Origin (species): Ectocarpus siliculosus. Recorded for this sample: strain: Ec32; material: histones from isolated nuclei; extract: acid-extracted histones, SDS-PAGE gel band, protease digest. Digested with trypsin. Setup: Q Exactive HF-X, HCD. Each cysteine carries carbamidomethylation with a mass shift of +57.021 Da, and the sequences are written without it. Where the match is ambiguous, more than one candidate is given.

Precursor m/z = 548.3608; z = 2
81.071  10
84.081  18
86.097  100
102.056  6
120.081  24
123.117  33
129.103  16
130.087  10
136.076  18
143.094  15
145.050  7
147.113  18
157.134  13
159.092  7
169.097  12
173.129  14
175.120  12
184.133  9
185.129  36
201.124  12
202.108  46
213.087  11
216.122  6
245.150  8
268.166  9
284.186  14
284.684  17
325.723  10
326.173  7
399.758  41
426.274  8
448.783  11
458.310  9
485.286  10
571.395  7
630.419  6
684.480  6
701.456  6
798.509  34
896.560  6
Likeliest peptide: LAIPAVVSVVK
ID confidence: secure, 99%
PTMs: none
Calculated mass: 1094.7063 Da
Error: +0.7 ppm
Backbone bonds with an ion: 5 of 10
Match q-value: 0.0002
Protein match: Uncharacterized protein (Esi_0012_0107, D8LDI8)
Taxon: Ectocarpus siliculosus
Order not shown by the fragments: L1-A2, V6-V10
Fragment annotation:
86.097 Imm-L/I
399.758 y8++
185.129 b2
798.509 y8
84.081 Imm-K-NH3
147.113 y1
129.103 y1-H2O
157.134 a2
130.087 y1-NH3
268.166 int(PAV)
701.456 y7
630.419 y6